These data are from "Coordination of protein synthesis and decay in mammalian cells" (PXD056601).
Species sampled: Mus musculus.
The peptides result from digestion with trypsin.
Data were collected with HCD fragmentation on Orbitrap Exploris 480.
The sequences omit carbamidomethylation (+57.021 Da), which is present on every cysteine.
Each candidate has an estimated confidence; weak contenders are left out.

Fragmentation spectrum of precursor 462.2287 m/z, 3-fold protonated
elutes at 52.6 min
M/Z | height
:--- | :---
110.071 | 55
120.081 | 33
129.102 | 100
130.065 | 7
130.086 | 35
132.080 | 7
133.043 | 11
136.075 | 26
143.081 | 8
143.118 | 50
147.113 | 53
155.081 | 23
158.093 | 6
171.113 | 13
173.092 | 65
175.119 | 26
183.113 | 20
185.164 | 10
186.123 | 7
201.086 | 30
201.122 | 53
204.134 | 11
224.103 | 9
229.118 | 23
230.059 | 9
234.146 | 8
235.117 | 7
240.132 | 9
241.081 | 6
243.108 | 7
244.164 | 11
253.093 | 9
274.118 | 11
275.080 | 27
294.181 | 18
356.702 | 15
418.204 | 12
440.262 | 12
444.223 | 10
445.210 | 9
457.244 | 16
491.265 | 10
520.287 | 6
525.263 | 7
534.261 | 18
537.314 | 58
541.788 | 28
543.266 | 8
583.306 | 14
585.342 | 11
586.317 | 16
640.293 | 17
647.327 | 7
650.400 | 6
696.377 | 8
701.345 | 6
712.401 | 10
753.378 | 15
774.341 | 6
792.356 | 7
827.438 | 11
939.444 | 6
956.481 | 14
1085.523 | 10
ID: AEVEENQKYFK, probability 99%
Modifications: none
Theoretical neutral mass: 1383.6670 Da
Precursor mass error: -2.0 ppm
Matched intensity: 39%
Bonds covered: 8 of 10
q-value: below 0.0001
Observed mass: 1383.664 Da
Stretches of unproven order: A1-E2, N6-Q7
Annotated peaks: 147.113 y1 +K; 294.181 y2 +F; 457.244 y3 +Y; 585.342 y4 +K; 827.438 y6 +NQ; 956.481 y7 +E; 1085.523 y8 +E; 543.266 y8^2+; 201.086 b2 +AE; 129.102 y1-H2O; 130.086 y1-NH3; 696.377 y5-NH3; 534.261 y8-H2O^2+; 173.092 a2; 120.081 F immonium; 136.075 Y immonium